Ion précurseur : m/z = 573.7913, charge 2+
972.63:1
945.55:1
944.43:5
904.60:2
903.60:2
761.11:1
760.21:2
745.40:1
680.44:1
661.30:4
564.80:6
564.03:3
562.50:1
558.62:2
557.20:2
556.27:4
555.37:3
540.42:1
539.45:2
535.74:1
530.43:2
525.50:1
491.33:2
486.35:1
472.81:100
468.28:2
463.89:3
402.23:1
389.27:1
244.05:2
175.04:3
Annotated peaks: y(8)(2+) (472.81); precursor-H2O(2+) (564.80); y(5) (661.30); y(8)-H2O(2+) (463.89); b(5)-H2O (468.28); y(6) (760.21)
Plausible peptides:
  AMPSVMQQVR 99%
Formula: C47H83N15O14S2
Precursor error: -0.4 ppm
Matched intensity: 71%
Precursor neutral mass: 1145.568 Da
Order not shown by the fragments: A1-M2, P3-S4, M6-R10

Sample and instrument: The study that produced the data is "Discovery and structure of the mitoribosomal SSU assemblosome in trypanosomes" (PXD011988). In terms of species, the sample is from Trypanosoma brucei brucei TREU927. Recorded for this sample: strain: TREU927; material: affinity-purified mitoribosomal small subunit assembly intermediate. Digestion: trypsin. Spectra were acquired on LTQ Orbitrap Elite. MS2 resolution: low (0.5 m/z tolerance).